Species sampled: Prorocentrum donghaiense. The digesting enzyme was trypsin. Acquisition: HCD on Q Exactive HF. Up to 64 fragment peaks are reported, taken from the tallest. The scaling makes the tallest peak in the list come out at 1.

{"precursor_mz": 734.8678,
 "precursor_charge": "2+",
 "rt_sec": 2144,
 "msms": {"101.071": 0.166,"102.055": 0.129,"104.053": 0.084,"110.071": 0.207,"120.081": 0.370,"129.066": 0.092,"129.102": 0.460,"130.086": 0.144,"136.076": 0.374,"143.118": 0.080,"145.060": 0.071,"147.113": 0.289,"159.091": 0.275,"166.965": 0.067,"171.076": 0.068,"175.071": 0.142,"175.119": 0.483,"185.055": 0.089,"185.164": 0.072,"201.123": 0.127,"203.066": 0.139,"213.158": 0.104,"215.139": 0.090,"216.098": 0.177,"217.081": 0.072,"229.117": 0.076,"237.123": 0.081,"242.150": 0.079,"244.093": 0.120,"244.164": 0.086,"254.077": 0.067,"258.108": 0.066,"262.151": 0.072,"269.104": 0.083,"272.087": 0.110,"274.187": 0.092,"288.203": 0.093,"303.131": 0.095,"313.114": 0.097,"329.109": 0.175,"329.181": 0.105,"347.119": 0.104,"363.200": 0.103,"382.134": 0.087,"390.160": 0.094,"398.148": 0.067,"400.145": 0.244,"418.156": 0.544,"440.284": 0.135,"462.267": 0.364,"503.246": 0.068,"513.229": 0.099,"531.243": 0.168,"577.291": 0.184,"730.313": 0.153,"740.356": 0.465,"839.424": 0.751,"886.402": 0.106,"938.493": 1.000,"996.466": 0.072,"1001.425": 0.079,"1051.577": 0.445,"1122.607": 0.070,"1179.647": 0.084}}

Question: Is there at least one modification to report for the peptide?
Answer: None to report.

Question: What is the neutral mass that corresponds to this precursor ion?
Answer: 1467.721 Da [(m/z − 1.00728) × 2].

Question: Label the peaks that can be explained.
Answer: y1+ +R 175.119, y2+ +S 262.151, y3+ +T 363.200, y4+ +V 462.267, y5+ +D 577.291, y6+ +Y 740.356, y7+ +V 839.424, y8+ +V 938.493, y9+ +I 1051.577, y10+ +A 1122.607, b2+ +DS 203.066, b4+ +SG 347.119, b5+ +A 418.156, b6+ +I 531.243, b2-H2O+ 185.055, b3-H2O+ 272.087, b4-H2O+ 329.109, b5-H2O+ 400.145, b6-H2O+ 513.229, a2+ 175.071, a5+ 390.160, a6+ 503.246, internal-GA-CO 101.071, internal-GA 129.066, internal-SG 145.060, internal-IV-CO 185.164, internal-VT 201.123, internal-IV 213.158, internal-SGA 216.098, internal-GAI 242.150, internal-SSGA 303.131, internal-SGAI 329.181, Y immonium 136.076

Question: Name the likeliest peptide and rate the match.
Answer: DSSGAIVVYDVTSR
Match confidence: 99%

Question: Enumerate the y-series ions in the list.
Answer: y1, y2, y3, y4, y5, y6, y7, y8, y9 and y10.

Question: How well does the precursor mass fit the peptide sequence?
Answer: Computed m/z 734.8675, giving +0.3 ppm error.